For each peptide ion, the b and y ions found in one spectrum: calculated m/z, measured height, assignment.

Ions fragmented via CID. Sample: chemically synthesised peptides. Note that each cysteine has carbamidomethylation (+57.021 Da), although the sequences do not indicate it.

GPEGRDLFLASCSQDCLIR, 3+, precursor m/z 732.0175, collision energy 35
249.13	18	b5^2
281.16	5	y4^2
284.12	44	b3
288.20	280	y2
338.68	14	y5^2
341.15	29	b4
363.18	41	b7^2
401.29	207	y3
402.71	158	y6^2
446.22	46	y7^2
493.26	310	b9^2
497.25	71	b5
526.24	262	y8^2
561.32	369	y4
569.75	463	y9^2
572.29	421	b11^2
605.27	377	y10^2
612.27	90	b6
652.31	513	b12^2
661.81	204	y11^2
676.34	687	y5
695.82	999	b13^2
725.36	238	b7
735.35	14	y12^2
759.85	278	b14^2
791.89	40	y13^2
804.40	349	y6
817.37	213	b15^2
872.43	438	b8
891.44	795	y7
953.92	368	b17^2
955.96	96	y16^2
985.51	471	b9
1051.47	315	y8
1056.55	403	b10
1138.50	553	y9
1143.58	164	b11
1209.54	181	y10
1303.61	12	b12
1322.62	31	y11
1390.64	19	b13
1582.77	5	y13
1793.76	4	b16

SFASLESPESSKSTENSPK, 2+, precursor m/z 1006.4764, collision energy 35
331.20	12	y3
393.18	13	b4
445.24	52	y4
489.25	8	y9^2
506.26	29	b5
532.76	19	y10^2
574.28	54	y5
597.29	10	y11^2
635.30	75	b6
645.81	93	y12^2
669.31	23	b13^2
675.33	74	y6
689.33	185	y13^2
722.34	42	b7
753.85	65	y14^2
762.36	256	y7
784.36	28	b15^2
810.39	125	y15^2
819.39	27	b8
841.38	49	b16^2
853.91	238	y16^2
884.90	35	b17^2
889.43	289	y17^2
890.46	155	y8
933.42	147	b18^2
948.43	154	b9
977.49	201	y9
1035.46	9	b10
1064.52	181	y10
1122.49	14	b11
1193.56	60	y11
1250.59	52	b12
1290.62	999	y12
1337.62	35	b13
1377.65	923	y13
1438.67	30	b14
1506.69	280	y14
1567.71	93	b15
1619.78	31	y15
1681.76	63	b16
1706.81	43	y16
1768.79	163	b17
1777.84	7	y17

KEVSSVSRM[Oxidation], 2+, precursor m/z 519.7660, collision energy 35
166.05	249	y1
258.14	63	b2
322.15	95	y2
357.21	244	b3
359.19	52	b7^2
391.20	25	y7^2
409.19	357	y3
444.25	212	b4
455.72	299	y8^2
531.28	158	b5
595.29	175	y5
630.35	316	b6
682.32	825	y6
717.38	142	b7
781.39	999	y7
873.48	155	b8
910.43	911	y8

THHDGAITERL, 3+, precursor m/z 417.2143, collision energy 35
120.06	1	b2^2
132.10	7	y1
144.61	1	y2^2
188.59	3	b3^2
209.13	4	y3^2
239.11	35	b2
274.61	141	b5^2
288.20	95	y2
351.71	11	y6^2
366.67	859	b7^2
376.17	28	b3
417.20	13	b8^2
417.25	13	y3
437.74	2	y8^2
481.72	9	b9^2
491.20	23	b4
506.26	36	y9^2
518.29	999	y4
548.22	33	b5
559.77	30	b10^2
574.79	28	y10^2
619.26	397	b6
631.38	159	y5
702.41	22	y6
732.34	61	b7
759.44	10	y7
833.39	1	b8
874.46	1	y8
962.43	1	b9

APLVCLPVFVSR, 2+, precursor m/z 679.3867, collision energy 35
262.15	44	y2
282.18	122	b3
352.71	6	y6^2
361.22	29	y3
381.25	187	b4
409.25	1	y7^2
489.27	23	y8^2
508.29	62	y4
538.80	17	y9^2
541.28	105	b5
595.34	35	y10^2
607.36	17	y5
643.87	274	y11^2
654.36	320	b6
704.41	823	y6
751.42	8	b7
817.49	338	y7
850.49	30	b8
977.52	999	y8
997.55	18	b9
1076.59	309	y9
1096.62	45	b10
1183.65	6	b11
1189.68	97	y10
1286.73	2	y11

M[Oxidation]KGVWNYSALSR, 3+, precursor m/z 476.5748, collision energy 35
138.57	2	b2^2
167.08	1	b3^2
175.12	41	y1
188.12	12	y3^2
216.62	24	b4^2
223.64	25	y4^2
262.15	100	y2
267.16	55	y5^2
276.14	31	b2
309.66	37	b5^2
333.16	13	b3
348.69	141	y6^2
366.68	124	b6^2
375.24	325	y3
405.71	52	y7^2
432.23	79	b4
446.27	484	y4
448.21	999	b7^2
491.73	287	b8^2
498.75	47	y8^2
527.24	136	b9^2
533.30	849	y5
548.28	8	y9^2
583.79	95	b10^2
618.31	81	b5
627.30	68	b11^2
640.84	26	y11^2
696.37	156	y6
732.35	91	b6
810.41	15	y7
895.41	43	b7
982.45	4	b8
1053.48	3	b9

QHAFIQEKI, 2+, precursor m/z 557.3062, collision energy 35
259.15	1	y4^2
260.20	245	y2
266.12	161	b2
299.16	25	b5^2
337.16	83	b3
363.19	16	b6^2
389.23	226	y6^2
389.24	226	y3
427.71	87	b7^2
484.23	196	b4
491.76	623	b8^2
493.28	256	y8^2
517.30	708	y4
597.31	109	b5
630.38	509	y5
725.37	122	b6
777.45	542	y6
848.49	999	y7
854.42	182	b7
982.51	12	b8
985.55	37	y8

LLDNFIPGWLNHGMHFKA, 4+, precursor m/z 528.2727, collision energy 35
168.10	1	y4^3
183.11	2	y3^2
218.15	1	y2
227.18	21	b2
276.47	1	y7^3
314.49	4	y8^3
317.16	1	y5^2
342.20	6	b3
345.67	6	y6^2
352.18	6	y9^3
365.22	3	y3
414.20	10	y7^2
414.21	10	y10^3
433.21	4	y11^3
456.25	19	b4
465.56	12	y12^3
471.22	26	y8^2
502.28	13	y4
503.26	29	y13^3
552.28	7	y14^3
582.62	1	b15^3
603.31	255	b5
620.81	15	y10^2
628.64	118	y16^3
631.65	11	b16^3
633.32	4	y5
649.32	23	y11^2
674.35	1	b17^3
690.34	10	y6
697.84	999	y12^2
710.87	3	b12^2
716.40	43	b6
739.38	4	b13^2
754.39	29	y13^2
813.45	1	b7
827.92	28	y14^2
870.47	4	b8
873.43	1	b15^2
884.94	1	y15^2
941.44	3	y8
942.45	3	y16^2
1011.01	1	b17^2
1056.55	1	b9

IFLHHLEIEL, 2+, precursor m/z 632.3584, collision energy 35
261.14	51	y2
261.16	51	b2
324.68	1	b5^2
374.23	45	y3
374.24	45	b3
377.21	1	y6^2
381.23	5	b6^2
445.74	84	y7^2
445.75	84	b7^2
502.28	219	y8^2
502.29	219	b8^2
511.30	16	b4
566.81	999	b9^2
575.82	36	y9^2
616.36	7	y5
648.36	25	b5
753.41	22	y6
761.45	65	b6
890.47	228	y7
890.49	228	b7
1003.56	268	y8
1003.57	268	b8
1132.61	25	b9
1150.63	5	y9

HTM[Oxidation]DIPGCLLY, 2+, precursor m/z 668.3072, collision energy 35
239.11	3	b2
295.17	67	y2
356.16	15	b6^2
386.15	6	b3
408.25	31	y3
464.69	25	b8^2
501.18	21	b4
521.23	351	b9^2
568.28	136	y4
577.77	999	b10^2
614.26	683	b5
625.30	49	y5
711.31	18	b6
722.35	546	y6
768.33	55	b7
835.44	8	y7
928.37	50	b8
950.47	5	y8
1041.45	149	b9
1097.50	7	y9
1154.53	50	b10

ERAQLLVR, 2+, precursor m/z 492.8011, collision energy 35
175.12	128	y1
243.13	8	b4^2
274.19	58	y2
286.15	51	b2
299.67	5	b5^2
350.23	6	y6^2
356.21	16	b6^2
357.19	17	b3
387.27	114	y3
405.75	10	b7^2
428.28	999	y7^2
500.36	81	y4
598.33	65	b5
628.41	60	y5
699.45	227	y6
711.41	146	b6
810.48	224	b7
855.55	78	y7